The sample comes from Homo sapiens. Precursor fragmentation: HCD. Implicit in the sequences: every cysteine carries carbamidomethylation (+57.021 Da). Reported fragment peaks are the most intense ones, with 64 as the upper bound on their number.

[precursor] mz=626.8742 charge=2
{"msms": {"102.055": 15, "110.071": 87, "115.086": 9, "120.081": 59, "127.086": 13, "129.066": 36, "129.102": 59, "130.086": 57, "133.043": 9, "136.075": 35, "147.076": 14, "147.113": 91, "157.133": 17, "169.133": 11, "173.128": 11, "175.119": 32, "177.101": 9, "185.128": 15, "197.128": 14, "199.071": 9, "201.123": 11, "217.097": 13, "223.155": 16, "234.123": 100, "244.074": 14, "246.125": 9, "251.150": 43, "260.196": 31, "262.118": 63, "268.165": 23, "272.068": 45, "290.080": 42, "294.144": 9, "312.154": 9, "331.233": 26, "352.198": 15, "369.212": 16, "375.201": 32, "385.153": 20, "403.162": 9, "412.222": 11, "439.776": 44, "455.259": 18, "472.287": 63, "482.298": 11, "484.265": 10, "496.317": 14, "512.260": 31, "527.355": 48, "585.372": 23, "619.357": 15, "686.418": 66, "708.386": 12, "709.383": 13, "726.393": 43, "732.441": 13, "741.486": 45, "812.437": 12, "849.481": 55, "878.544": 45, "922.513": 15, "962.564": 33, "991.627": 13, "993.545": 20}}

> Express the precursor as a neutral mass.
1251.734 Da, obtained as 2 × (m/z − 1.00728).

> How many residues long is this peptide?
11 amino acid residues.

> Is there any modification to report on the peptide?
No.

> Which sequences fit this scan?
1. NFLHLTPVAIK, near certain, 99%

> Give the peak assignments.
- imm(H), 110.071
- imm(F), 120.081
- y1-H2O, 129.102
- y1-NH3, 130.086
- y1, 147.113
- int AI-CO, 157.133
- int PV-CO, 169.133
- int AI, 185.128
- int PV, 197.128
- int LH-CO, 223.155
- a2, 234.123
- int LH, 251.150
- y2, 260.196
- b2, 262.118
- int PVA, 268.165
- y3, 331.233
- int HLT, 352.198
- int TPVA, 369.212
- b3, 375.201
- b7 2+, 412.222
- y8 2+, 439.776
- a4, 484.265
- y9 2+, 496.317
- b4, 512.260
- y5, 527.355
- b6-H2O, 708.386
- b6, 726.393
- y7, 741.486
- y8, 878.544
- b8, 922.513
- y9, 991.627
- b9, 993.545

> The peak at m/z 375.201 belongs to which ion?
m/z 375.201 is assigned as b3, that is, the first 3 residues (NFL), charge 1+.

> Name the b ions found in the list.
b2, b3, b4, b6, b7, b8 and b9.